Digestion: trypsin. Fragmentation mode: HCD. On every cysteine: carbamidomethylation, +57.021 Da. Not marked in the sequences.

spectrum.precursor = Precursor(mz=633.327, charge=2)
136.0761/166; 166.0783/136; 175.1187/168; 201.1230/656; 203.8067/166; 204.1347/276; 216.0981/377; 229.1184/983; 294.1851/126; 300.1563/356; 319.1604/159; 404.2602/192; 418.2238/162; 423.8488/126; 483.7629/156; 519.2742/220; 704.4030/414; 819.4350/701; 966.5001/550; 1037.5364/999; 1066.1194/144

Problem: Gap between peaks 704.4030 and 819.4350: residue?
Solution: Peak-to-peak difference 115.0320; matches aspartate (D), residue mass 115.0269.

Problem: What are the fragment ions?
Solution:
175.12,y1
201.12,a2
229.12,b2
300.16,b3
404.26,y3
483.76,y8 2+
519.27,y9 2+
704.40,y6
819.44,y7
966.50,y8
1037.54,y9

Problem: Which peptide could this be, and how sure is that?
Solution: VEAFDSNVTKR
Confidence: 99%

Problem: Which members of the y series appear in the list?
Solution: y1, y3, y6, y7, y8 and y9.

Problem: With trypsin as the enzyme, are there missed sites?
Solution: 1 skipped, after K10.

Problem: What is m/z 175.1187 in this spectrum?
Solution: The signal at m/z 175.1187 corresponds to y1, namely the last residue (R), charge 1+.

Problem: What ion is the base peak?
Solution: Identity of m/z 1037.5364: y9 - the last 9 residues (AFDSNVTKR), charge 1+.